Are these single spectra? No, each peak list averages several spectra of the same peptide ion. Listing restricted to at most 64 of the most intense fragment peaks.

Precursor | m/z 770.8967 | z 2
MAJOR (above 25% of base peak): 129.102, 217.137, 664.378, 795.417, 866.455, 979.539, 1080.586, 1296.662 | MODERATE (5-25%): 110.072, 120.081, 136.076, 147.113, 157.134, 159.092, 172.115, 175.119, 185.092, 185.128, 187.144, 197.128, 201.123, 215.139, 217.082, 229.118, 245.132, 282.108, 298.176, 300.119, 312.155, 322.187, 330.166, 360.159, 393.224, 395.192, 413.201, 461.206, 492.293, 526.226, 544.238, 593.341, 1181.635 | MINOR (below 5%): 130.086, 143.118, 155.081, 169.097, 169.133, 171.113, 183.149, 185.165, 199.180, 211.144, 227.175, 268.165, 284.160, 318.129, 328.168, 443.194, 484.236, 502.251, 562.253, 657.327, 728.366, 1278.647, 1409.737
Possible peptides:
  MLDTTLAMATVAFR: 99%
Modified residues: none; Theoretical neutral mass: 1539.7789 Da; Explained intensity: 80%; Bond coverage: 13 of 13; From protein: D-erythrose-4-phosphate dehydrogenase (epd, P0A9B6); Position in protein: 326-339; Residues the ladder does not order: none
Peaks accounted for:
120.081	imm(F)
143.118	internal-VA-CO
157.134	internal-LA-CO
171.113	internal-VA
175.119	y1+
185.128	internal-LA
187.144	internal-TL-CO
197.128	internal-TL-H2O
201.123	internal-TV
215.139	internal-TL
217.082	internal-DT
217.137	a2+
229.118	internal-LD
245.132	b2+
300.119	internal-DTT-H2O
312.155	internal-LDT-H2O
318.129	internal-DTT
322.187	y2+
330.166	internal-LDT
360.159	b3+
393.224	y3+
443.194	b4-H2O+
461.206	b4+
492.293	y4+
544.238	b5-H2O+
562.253	b5+
593.341	y5+
657.327	b6-H2O+
664.378	y6+
728.366	b7-H2O+
795.417	y7+
866.455	y8+
979.539	y9+
1080.586	y10+
1181.635	y11+
1278.647	y12-H2O+
1296.662	y12+
1409.737	y13+

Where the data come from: The specimen is from Escherichia coli. The data were collected using HCD fragmentation.